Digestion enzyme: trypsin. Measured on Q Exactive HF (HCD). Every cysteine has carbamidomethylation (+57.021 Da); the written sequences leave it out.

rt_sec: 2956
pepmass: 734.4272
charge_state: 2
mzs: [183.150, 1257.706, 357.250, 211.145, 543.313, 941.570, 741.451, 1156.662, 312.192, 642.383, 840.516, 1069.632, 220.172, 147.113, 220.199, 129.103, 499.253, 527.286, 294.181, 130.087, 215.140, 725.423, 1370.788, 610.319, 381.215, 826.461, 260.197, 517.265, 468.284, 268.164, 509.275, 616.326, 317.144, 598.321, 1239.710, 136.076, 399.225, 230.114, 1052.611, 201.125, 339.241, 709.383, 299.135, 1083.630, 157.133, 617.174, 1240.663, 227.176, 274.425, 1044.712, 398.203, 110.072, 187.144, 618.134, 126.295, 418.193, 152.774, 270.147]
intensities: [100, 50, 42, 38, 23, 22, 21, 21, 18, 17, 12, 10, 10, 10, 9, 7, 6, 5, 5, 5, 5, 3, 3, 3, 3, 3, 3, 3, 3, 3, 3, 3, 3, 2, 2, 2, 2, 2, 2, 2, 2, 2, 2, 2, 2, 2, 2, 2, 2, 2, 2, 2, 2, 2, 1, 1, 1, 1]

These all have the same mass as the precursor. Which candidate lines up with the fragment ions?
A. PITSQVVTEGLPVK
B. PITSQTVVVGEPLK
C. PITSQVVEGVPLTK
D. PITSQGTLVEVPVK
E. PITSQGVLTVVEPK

Option B, PITSQTVVVGEPLK. Count of matched b and y ions: 13 for A, 17 for B, 11 for C, 10 for D and 10 for E.

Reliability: confident
Ion assignments: 147.113 (y1) | 260.197 (y2) | 357.250 (y3) | 543.313 (y5) | 642.383 (y6) | 741.451 (y7) | 840.516 (y8) | 941.570 (y9) | 1069.632 (y10) | 1156.662 (y11) | 1257.706 (y12) | 1370.788 (y13) | 211.145 (b2) | 312.192 (b3) | 399.225 (b4) | 527.286 (b5) | 826.461 (b8) | 129.103 (y1-H2O) | 130.087 (y1-NH3) | 339.241 (y3-H2O) | 468.284 (y4-H2O) | 1052.611 (y10-NH3) | 1239.710 (y12-H2O) | 294.181 (b3-H2O) | 381.215 (b4-H2O) | 509.275 (b5-H2O) | 610.319 (b6-H2O) | 709.383 (b7-H2O) | 183.150 (a2) | 725.423 (precursor-H2O²⁺) | 187.144 (IT-CO internal) | 201.125 (TV internal) | 215.140 (IT internal) | 230.114 (QT internal) | 299.135 (TSQ-H2O internal) | 317.144 (TSQ internal) | 418.193 (TSQT internal)